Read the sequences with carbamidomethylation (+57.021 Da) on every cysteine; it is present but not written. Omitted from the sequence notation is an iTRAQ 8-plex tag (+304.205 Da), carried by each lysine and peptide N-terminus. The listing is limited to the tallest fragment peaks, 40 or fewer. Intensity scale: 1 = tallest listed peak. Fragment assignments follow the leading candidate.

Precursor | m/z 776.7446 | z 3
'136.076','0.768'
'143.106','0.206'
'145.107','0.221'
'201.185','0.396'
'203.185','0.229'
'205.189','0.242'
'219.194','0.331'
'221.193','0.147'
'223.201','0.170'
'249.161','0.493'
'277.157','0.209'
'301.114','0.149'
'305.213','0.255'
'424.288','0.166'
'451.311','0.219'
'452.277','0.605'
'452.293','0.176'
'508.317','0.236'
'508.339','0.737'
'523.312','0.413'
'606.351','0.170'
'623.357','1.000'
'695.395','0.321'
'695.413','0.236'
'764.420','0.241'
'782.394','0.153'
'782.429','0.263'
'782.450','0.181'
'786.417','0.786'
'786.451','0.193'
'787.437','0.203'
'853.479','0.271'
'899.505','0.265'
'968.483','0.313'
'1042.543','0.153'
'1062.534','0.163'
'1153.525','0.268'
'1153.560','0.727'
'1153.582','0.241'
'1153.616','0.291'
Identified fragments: y(1) 451.31; y(2) 508.34; y(3) 623.36; y(4) 786.42; y(5) 899.51; b(1) 452.28; b(2) 523.31; b(4) 695.40; b(5) 782.43; b(6) 853.48; b(7) 968.48; b(9) 1153.58; b(3)-H2O 606.35; b(5)-H2O 764.42; a(1) 424.29; Imm-Y 136.08
Leading candidate: FATASADGQIYIYDGK (prob. 0.99)
PTMs: only the fixed ones | Formula: C92[13C]14H162N24[15N]2O32 | Calculated monoisotopic mass: 2327.2259 Da | Error: -6.0 ppm | Matched intensity: 53% | Bonds covered: 12 of 15 | Taxon: Felis catus | Order not shown by the fragments: T3-A4, G8-Q9, I10-Y11

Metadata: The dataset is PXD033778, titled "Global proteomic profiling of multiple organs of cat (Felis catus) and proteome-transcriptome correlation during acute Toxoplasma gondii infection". Taxonomy: Felis catus. The sample: time: 7 days post-infection. The digestion used trypsin. MS/MS acquired on TripleTOF 5600.